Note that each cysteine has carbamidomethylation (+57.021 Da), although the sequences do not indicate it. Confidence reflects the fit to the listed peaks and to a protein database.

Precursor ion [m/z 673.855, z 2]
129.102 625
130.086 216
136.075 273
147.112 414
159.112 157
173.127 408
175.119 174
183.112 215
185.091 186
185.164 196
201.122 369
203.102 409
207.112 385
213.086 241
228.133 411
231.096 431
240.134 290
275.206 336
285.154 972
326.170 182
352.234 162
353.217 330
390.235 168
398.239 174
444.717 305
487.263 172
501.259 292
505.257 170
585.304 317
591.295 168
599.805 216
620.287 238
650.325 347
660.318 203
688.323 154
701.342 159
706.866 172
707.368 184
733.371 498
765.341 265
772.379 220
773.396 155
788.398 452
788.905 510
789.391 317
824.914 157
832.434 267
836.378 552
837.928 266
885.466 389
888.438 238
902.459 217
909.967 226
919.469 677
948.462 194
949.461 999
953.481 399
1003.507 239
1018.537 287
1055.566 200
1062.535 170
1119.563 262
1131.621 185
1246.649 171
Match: INGILADEM(ox)GLGK
Assignment confidence: 50%
Lower-ranked matches: LNGILADEM(ox)GLGK (confidence 50%)
Assignments under the best match:
129.102 625 y1-18
130.086 216 y1-17
136.075 273 unassigned
147.112 414 y1
159.112 157 unassigned
173.127 408 unassigned
175.119 174 unassigned
183.112 215 unassigned
185.091 186 unassigned
185.164 196 unassigned
201.122 369 unassigned
203.102 409 unassigned
207.112 385 unassigned
213.086 241 unassigned
228.133 411 b2
231.096 431 unassigned
240.134 290 unassigned
275.206 336 unassigned
285.154 972 b3
326.170 182 unassigned
352.234 162 unassigned
353.217 330 unassigned
390.235 168 unassigned
398.239 174 b4
444.717 305 unassigned
487.263 172 unassigned
501.259 292 unassigned
505.257 170 unassigned
585.304 317 unassigned
591.295 168 unassigned
599.805 216 unassigned
620.287 238 unassigned
650.325 347 unassigned
660.318 203 unassigned
688.323 154 unassigned
701.342 159 y7-64
706.866 172 unassigned
707.368 184 unassigned
733.371 498 unassigned
765.341 265 y7
772.379 220 y8-64
773.396 155 unassigned
788.398 452 unassigned
788.905 510 unassigned
789.391 317 unassigned
824.914 157 unassigned
832.434 267 unassigned
836.378 552 y8
837.928 266 unassigned
885.466 389 y9-64
888.438 238 unassigned
902.459 217 unassigned
909.967 226 unassigned
919.469 677 unassigned
948.462 194 unassigned
949.461 999 y9
953.481 399 unassigned
1003.507 239 unassigned
1018.537 287 unassigned
1055.566 200 y11-64
1062.535 170 unassigned
1119.563 262 y11
1131.621 185 unassigned
1246.649 171 unassigned

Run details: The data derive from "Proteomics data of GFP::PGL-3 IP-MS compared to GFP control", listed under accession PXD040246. Taxon: Caenorhabditis elegans. Conditions of this sample: material: embryos; treatment: heat stress (26 °C); extract: GFP-Trap immunoprecipitation. Proteins were proteolysed with trypsin. Fragment spectra were generated by HCD and measured on Orbitrap Exploris 480.